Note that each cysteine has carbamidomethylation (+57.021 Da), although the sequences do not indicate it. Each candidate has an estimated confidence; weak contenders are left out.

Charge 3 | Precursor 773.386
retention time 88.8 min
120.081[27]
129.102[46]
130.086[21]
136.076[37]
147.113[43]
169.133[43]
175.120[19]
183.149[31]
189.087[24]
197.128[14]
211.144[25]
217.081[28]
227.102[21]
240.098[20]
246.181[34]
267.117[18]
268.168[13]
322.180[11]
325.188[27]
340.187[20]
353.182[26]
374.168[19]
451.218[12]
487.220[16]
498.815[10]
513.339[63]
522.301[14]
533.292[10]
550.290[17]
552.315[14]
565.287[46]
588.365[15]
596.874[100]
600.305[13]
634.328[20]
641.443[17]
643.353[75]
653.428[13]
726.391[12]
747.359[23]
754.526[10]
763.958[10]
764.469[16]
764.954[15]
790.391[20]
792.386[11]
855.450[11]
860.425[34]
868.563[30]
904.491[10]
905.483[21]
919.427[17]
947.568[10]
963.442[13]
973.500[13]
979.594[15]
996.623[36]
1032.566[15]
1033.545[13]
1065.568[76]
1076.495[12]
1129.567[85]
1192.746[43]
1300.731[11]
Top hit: SEPEPIYM[Oxidation]LIPLEM[Oxidation]PSANVR, probable, 90%
Elemental formula: C102H164N24O33S2 | Calculated monoisotopic mass: 2317.1334 Da | Intensity explained: 34% | Bond coverage: 7 of 19 | Protein: Complement component C9 (A0A8C4F532) | Species: Dicentrarchus labrax | Stretches of unproven order: S1-E2, P3-L9, P11-L12, P15-V19
Marked peaks:
- y10, 1129.567
- y10-64, 1065.568
- y6, 643.353
- y10^2+, 565.287
- Y immonium, 136.076
- b2, 217.081
- a2, 189.087
- internal PIYM[Oxidation]L, 634.328
- internal EPI, 340.187
- y7, 790.391
- y1, 175.120
- y8, 919.427
- internal PLEM[Oxidation], 487.220
- internal PEPIY, 600.305
- b9, 1076.495
- y7-64, 726.391
- y8-18^2+, 451.218
- y6^2+, 322.180
- y10-64^2+, 533.292

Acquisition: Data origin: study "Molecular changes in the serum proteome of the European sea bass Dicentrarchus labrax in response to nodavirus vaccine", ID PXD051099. Sample: Dicentrarchus labrax. Sample details: material: blood serum. The protease here was trypsin. The measurements were made on Orbitrap Exploris 480.